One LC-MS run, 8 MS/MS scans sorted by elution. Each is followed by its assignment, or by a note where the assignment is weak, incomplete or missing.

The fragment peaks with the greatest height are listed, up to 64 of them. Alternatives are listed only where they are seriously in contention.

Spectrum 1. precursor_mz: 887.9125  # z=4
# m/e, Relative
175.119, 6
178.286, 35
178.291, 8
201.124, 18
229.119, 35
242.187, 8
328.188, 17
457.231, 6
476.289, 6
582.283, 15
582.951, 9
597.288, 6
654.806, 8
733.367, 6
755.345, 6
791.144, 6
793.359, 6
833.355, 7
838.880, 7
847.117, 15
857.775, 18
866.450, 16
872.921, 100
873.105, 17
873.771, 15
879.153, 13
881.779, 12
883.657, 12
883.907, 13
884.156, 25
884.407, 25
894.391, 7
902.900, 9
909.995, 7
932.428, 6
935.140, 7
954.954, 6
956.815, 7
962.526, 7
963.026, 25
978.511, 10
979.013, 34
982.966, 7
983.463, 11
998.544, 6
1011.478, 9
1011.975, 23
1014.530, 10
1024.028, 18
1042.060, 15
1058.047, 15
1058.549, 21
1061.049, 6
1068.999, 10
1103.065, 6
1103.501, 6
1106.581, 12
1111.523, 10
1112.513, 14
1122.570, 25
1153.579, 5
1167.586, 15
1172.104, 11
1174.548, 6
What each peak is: 175.119 is y1+; 328.188 is int. LVD; 457.231 is y3-H2O+; 582.283 is y14+++; 654.806 is b11-H2O++; 755.345 is b13-H2O++; 833.355 is y6+; 872.921 is y14++; 883.657 is parent-NH3++++; 883.907 is parent-NH3++++ iso1; 884.156 is parent-NH3++++ iso2; 884.407 is parent-NH3++++ iso3; 894.391 is y23+++; 902.900 is b16++; 932.428 is y7+; 982.966 is y16++; 983.463 is b8+; 1011.478 is y17++; 1011.975 is y17++ iso1; 1103.501 is y19-NH3++; 1111.523 is b9+; 1174.548 is y9+
Likeliest peptide: LFNHLENN[Deamidated]QSQSNGGYPPYNVELVDENHYR
Match confidence: outside chance
Could also be: LFN[Deamidated]HLENNQSQSNGGYPPYNVELVDENHYR (outside chance); LFNHLEN[Deamidated]NQSQSNGGYPPYNVELVDENHYR (outside chance); LFNHLENNQSQSN[Deamidated]GGYPPYNVELVDENHYR (outside chance)
The fragments leave the site open.
Measured neutral mass: 3547.621 Da

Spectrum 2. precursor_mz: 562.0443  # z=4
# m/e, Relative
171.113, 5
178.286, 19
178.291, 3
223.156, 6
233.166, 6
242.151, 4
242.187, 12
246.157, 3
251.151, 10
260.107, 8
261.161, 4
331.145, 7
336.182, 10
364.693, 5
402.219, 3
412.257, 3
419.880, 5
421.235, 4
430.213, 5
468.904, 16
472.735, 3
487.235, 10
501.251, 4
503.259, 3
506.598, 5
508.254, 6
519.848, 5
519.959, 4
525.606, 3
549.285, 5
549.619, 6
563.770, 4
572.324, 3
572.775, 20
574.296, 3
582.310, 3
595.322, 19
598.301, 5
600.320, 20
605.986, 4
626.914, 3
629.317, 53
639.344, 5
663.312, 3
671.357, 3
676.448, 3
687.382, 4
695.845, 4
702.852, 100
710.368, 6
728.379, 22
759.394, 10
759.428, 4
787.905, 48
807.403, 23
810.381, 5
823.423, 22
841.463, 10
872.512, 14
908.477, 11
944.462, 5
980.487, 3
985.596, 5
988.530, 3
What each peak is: 171.113 is int. AV; 233.166 is int. LF-CO; 242.151 is int. GLA; 260.107 is b3+; 261.161 is int. LF; 331.145 is b4+; 402.219 is a5+; 419.880 is y11+++; 430.213 is b5+; 468.904 is y12+++; 472.735 is y8++; 487.235 is b6+; 506.598 is y13+++; 508.254 is y9++; 525.606 is y14+++; 549.285 is y15+++; 549.619 is y15+++ iso1; 563.770 is y10-H2O++; 572.324 is a7+; 572.775 is y10++; 582.310 is b7-H2O+; 595.322 is y5+; 600.320 is b7+; 605.986 is y17+++; 629.317 is y11++; 671.357 is b8+; 702.852 is y12++; 710.368 is b9-H2O+; 728.379 is b9+; 759.394 is y13++; 787.905 is y14++; 807.403 is y7+; 823.423 is y15++; 841.463 is b10+; 908.477 is y17++; 944.462 is y8+; 988.530 is b11+
Likeliest peptide: AGMAVGLAGLFIEAHPDPE[Methyl]HAK
Match confidence: probable
Could also be: none found
Calculated mass: 2244.1361 Da
Precursor mass error: +5.3 ppm
Explained intensity: 76%
Measured neutral mass: 2244.148 Da

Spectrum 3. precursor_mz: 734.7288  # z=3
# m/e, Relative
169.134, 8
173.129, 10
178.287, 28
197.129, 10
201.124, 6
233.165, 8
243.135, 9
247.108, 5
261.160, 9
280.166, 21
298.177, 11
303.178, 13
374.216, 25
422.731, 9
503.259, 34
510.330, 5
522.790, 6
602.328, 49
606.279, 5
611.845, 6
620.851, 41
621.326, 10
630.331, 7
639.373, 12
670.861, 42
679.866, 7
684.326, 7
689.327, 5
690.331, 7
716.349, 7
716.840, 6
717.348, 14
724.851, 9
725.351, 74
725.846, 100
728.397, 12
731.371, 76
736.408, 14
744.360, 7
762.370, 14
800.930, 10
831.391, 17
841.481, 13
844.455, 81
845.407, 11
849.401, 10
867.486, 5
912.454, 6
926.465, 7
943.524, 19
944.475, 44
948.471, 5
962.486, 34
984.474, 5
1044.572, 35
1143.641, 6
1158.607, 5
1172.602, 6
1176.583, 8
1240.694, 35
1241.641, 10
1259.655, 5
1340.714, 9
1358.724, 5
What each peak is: 169.134 is int. PV-CO; 173.129 is int. SI-CO; 197.129 is int. PV; 201.124 is int. SI; 233.165 is a2+; 243.135 is int. IE; 261.160 is b2+; 280.166 is int. SIP-H2O; 298.177 is int. SIP; 303.178 is y2+; 374.216 is y3+; 422.731 is y7++; 503.259 is y4+; 510.330 is int. PVTVI; 522.790 is y9++; 602.328 is y5+; 606.279 is b5+; 611.845 is y11-H2O++; 620.851 is y11++; 639.373 is int. PVTVIE; 731.371 is y6+; 744.360 is b7-H2O+; 762.370 is b7+; 831.391 is b8-H2O+; 844.455 is y7+; 849.401 is b8+; 943.524 is y8+; 944.475 is b9-H2O+; 962.486 is b9+; 1044.572 is y9+; 1143.641 is y10+; 1158.607 is b11+; 1240.694 is y11+; 1241.641 is b12-H2O+; 1259.655 is b12+; 1340.714 is b13-H2O+; 1358.724 is b13+
Likeliest peptide: IFTEDGVSIPVTVIEVEANR[Methyl]
Match confidence: probable
Could also be: none found
Calculated mass: 2201.1580 Da
Precursor mass error: +3.0 ppm
Explained intensity: 62%
Measured neutral mass: 2201.165 Da

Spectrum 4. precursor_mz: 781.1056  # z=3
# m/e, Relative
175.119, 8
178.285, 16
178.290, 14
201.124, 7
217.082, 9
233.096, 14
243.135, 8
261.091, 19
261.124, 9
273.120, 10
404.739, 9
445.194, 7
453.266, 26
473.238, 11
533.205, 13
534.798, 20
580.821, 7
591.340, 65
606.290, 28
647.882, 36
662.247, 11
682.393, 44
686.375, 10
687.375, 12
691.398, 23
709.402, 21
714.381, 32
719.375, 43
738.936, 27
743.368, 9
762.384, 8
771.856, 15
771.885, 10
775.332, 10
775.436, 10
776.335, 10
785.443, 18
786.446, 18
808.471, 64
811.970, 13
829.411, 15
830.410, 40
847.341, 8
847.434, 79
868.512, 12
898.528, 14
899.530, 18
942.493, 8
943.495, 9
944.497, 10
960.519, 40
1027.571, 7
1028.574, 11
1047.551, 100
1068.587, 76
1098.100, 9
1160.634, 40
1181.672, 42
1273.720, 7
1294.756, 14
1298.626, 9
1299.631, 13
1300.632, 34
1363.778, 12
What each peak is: 201.124 is int. LS; 261.124 is int. PY; 404.739 is b7++; 453.266 is b8++; 534.798 is b9++; 580.821 is y10++; 591.340 is b10++; 606.290 is y5+; 647.882 is b11++; 682.393 is b12-H2O++; 691.398 is b12++; 709.402 is b6+; 719.375 is y6+; 738.936 is b13-H2O++; 775.436 is parent-NH3+++; 808.471 is b7+; 811.970 is b14++; 830.410 is y7-NH3+; 847.434 is y7+; 868.512 is b15++; 943.495 is y8-NH3+; 944.497 is y8-NH3+ iso1; 960.519 is y8+; 1047.551 is y9+; 1068.587 is b9+; 1098.100 is b19++; 1160.634 is y10+; 1181.672 is b10+; 1273.720 is y11+; 1294.756 is b11+; 1363.778 is b12-H2O+
Likeliest peptide: RPQVLDVPYLLSIQLD[Dehydrated]SFQK
Match confidence: uncertain
Could also be: RPQVLDVPYLLSIQLDS[Dehydrated]FQK (uncertain)
The fragments leave the site open.
Measured neutral mass: 2340.295 Da

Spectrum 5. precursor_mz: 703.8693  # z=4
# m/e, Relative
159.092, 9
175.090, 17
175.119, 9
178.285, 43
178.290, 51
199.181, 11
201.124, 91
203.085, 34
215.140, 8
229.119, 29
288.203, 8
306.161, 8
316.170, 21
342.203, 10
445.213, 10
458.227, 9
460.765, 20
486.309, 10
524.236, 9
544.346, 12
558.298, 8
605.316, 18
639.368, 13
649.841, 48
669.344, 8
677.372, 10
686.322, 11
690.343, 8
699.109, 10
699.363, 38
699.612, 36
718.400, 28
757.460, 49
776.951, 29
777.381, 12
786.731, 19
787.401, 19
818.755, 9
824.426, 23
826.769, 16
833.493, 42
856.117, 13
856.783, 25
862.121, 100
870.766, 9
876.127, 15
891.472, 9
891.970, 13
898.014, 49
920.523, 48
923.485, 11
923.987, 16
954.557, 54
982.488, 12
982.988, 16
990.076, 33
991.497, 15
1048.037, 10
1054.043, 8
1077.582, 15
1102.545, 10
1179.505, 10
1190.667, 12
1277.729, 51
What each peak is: 159.092 is W immonium; 201.124 is a2+; 229.119 is b2+; 342.203 is b3+; 605.316 is y5+; 699.363 is parent-H2O++++; 699.612 is parent-NH3++++; 718.400 is y6+; 786.731 is y20+++; 824.426 is y21+++; 862.121 is y22+++; 923.485 is y16++; 923.987 is y16++ iso1; 982.488 is b17-H2O++; 982.988 is b17-NH3++; 991.497 is b17++; 1048.037 is b18++; 1054.043 is y18++
Likeliest peptide: DILLNHAW[Trp->Kynurenin]SLFNHSELSLLEESLK
Match confidence: outside chance
Could also be: none found
Measured neutral mass: 2811.448 Da

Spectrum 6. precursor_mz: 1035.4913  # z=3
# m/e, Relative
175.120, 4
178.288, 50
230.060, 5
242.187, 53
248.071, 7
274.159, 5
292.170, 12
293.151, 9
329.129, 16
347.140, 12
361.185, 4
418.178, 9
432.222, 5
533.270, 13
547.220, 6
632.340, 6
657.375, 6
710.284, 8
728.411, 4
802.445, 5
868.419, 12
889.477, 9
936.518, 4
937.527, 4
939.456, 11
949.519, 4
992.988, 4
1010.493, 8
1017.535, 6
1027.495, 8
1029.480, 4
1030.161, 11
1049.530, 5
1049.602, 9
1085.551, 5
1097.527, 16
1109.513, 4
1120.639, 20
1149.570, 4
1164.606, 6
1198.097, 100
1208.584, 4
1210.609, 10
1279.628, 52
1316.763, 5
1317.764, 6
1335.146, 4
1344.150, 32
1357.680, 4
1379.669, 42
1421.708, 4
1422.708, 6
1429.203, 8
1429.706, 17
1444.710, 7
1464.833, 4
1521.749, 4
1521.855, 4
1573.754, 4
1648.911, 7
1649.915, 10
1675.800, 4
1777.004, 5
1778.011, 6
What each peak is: 175.120 is y1+; 230.060 is b2-H2O+; 248.071 is b2+; 329.129 is b3-H2O+; 347.140 is b3+; 418.178 is b4+; 547.220 is b5+; 710.284 is b6+; 992.988 is y16++; 1029.480 is parent-H2O+++; 1049.530 is y17++; 1149.570 is y19++; 1198.097 is y20++; 1279.628 is y21++; 1335.146 is y22-H2O++; 1344.150 is y22++; 1379.669 is y23++; 1429.203 is y24++; 1429.706 is y24++ iso1
Likeliest peptide: C[Carbamidomethyl]SVAEYPEAITYLLEQYDRVEAEEAR
Match confidence: probable
Could also be: none found
Calculated mass: 3103.4444 Da
Precursor mass error: +2.5 ppm
Explained intensity: 46%
Measured neutral mass: 3103.452 Da

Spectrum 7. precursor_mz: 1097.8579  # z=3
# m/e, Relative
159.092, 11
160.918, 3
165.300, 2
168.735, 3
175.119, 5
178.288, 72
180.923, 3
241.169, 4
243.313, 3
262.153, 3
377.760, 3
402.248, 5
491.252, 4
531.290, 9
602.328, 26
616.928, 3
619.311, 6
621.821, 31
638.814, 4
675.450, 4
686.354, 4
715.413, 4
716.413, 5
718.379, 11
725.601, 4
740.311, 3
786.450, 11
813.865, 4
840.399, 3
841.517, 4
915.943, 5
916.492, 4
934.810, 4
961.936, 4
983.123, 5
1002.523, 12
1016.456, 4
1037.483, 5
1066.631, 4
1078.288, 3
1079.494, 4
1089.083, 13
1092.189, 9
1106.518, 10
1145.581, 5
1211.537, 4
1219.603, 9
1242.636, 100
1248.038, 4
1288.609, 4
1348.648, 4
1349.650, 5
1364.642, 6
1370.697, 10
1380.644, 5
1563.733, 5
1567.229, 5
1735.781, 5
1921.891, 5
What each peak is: 159.092 is W immonium; 175.119 is y1+; 402.248 is y3+; 491.252 is b4+; 531.290 is y4+; 602.328 is y5+; 619.311 is b5+; 621.821 is y11++; 715.413 is y6+; 718.379 is b6+; 786.450 is y7+; 1002.523 is y9+; 1092.189 is parent-NH3+++; 1106.518 is b9+; 1145.581 is y10+; 1219.603 is b10+; 1242.636 is y11+; 1348.648 is b11+; 1349.650 is b11+ iso1; 1370.697 is y12+; 1563.733 is b13+; 1735.781 is b15+
Likeliest peptide: LVYDQVSDWLENTGDWQPE[Methyl]SEAIAEQVR
Match confidence: probable
Could also be: none found
Calculated mass: 3290.5368 Da
Precursor mass error: +4.6 ppm
Explained intensity: 57%
Measured neutral mass: 3290.552 Da

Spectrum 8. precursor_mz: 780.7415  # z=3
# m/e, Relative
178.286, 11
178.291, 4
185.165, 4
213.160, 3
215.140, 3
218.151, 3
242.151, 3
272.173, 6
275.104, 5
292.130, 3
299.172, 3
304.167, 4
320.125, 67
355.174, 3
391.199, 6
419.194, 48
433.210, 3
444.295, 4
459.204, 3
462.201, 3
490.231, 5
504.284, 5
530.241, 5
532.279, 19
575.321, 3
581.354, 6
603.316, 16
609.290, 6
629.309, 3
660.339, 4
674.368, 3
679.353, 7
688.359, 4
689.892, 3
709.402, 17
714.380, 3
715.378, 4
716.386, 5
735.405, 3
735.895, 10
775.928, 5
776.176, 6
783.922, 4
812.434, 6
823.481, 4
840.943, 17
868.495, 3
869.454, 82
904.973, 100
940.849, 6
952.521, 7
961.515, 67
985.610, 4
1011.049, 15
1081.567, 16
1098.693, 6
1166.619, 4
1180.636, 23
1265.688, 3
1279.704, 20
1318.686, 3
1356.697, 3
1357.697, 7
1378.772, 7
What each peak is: 185.165 is int. VI-CO; 213.160 is int. VI; 242.151 is int. IAG; 292.130 is a3+; 299.172 is int. IAGG; 304.167 is int. GFV; 320.125 is b3+; 391.199 is a4+; 419.194 is b4+; 444.295 is y4+; 504.284 is a5+; 532.279 is b5+; 575.321 is a6+; 581.354 is y5+; 603.316 is b6+; 660.339 is b7+; 674.368 is y20+++; 689.892 is y12++; 783.922 is y14++; 812.434 is y15++; 823.481 is y7+; 840.943 is y16++; 869.454 is y17++; 904.973 is y18++; 952.521 is y8+; 961.515 is y19++; 1011.049 is y20++; 1081.567 is y9+; 1180.636 is y10+; 1279.704 is y11+; 1378.772 is y12+
Likeliest peptide: DGFVIAGGGGMVVVEELEHALAR[Methyl]
Match confidence: probable
Could also be: none found
Calculated mass: 2339.1944 Da
Precursor mass error: +3.5 ppm
Explained intensity: 78%
Measured neutral mass: 2339.203 Da

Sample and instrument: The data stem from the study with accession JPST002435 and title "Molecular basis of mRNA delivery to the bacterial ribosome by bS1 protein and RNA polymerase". The sample was taken from Escherichia coli. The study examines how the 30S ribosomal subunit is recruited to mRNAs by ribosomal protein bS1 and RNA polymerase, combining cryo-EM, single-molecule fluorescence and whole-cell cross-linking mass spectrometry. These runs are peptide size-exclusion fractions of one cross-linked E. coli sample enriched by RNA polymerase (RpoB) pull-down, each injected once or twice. Sample details: fraction: peptide SEC fraction 7. The proteins underwent trypsin digestion. Instrument = Orbitrap Fusion Lumos; fragmentation = HCD.